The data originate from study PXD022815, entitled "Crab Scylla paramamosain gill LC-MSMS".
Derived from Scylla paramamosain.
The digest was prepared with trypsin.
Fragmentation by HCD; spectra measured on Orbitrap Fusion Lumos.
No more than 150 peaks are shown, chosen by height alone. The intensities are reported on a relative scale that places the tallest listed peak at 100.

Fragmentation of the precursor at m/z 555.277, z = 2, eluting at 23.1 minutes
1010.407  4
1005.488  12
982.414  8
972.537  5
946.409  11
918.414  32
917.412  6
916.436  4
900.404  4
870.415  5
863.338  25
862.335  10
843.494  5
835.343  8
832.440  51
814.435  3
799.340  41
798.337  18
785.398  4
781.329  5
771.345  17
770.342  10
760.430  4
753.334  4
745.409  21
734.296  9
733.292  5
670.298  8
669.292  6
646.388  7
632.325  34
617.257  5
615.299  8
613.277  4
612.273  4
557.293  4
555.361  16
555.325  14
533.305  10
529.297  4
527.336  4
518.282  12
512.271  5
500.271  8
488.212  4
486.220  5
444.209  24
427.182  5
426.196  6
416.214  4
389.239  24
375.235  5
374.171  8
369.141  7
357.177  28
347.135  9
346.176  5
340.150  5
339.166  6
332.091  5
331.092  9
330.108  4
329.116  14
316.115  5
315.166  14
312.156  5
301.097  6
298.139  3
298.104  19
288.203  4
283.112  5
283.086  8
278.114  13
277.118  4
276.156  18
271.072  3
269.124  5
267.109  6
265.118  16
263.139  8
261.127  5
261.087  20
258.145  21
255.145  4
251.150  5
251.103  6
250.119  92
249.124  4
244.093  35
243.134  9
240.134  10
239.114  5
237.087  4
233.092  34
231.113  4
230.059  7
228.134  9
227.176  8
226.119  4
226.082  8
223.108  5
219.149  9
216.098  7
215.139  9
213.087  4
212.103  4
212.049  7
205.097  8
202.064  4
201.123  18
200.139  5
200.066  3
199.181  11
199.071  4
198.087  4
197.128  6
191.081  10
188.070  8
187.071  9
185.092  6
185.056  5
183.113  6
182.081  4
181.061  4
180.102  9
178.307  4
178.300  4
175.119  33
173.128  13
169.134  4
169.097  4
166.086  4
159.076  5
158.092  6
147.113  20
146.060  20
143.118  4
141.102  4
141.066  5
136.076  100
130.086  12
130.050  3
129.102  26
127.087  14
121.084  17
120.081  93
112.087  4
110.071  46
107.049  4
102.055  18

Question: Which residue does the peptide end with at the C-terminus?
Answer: Lysine (K)

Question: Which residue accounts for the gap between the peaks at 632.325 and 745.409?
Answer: The observed gap, 113.084, agrees with the residue mass of leucine or isoleucine (L/I), 113.084.

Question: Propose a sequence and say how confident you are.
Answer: NYSINELEK
Est. probability: 0.99

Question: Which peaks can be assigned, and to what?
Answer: 102.06 (imm E), 129.10 (y1-18), 130.09 (y1-17), 136.08 (imm Y), 147.11 (y1), 250.12 (a2), 258.15 (y2-18), 261.09 (b2-17), 276.16 (y2), 278.11 (b2), 315.17 (int(SIN)), 339.17 (int(INE-18)), 347.14 (b3-18), 357.18 (int(INE)), 389.24 (y3), 444.21 (int(SINE)), 486.22 (int(NELE)), 500.27 (y4-18), 518.28 (y4), 615.30 (y5-17), 632.33 (y5), 745.41 (y6), 814.44 (y7-18), 832.44 (y7), 946.41 (b8-17)

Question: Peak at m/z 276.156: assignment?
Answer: The signal at m/z 276.156 is annotated y2: the last 2 residues (EK), charge 1+.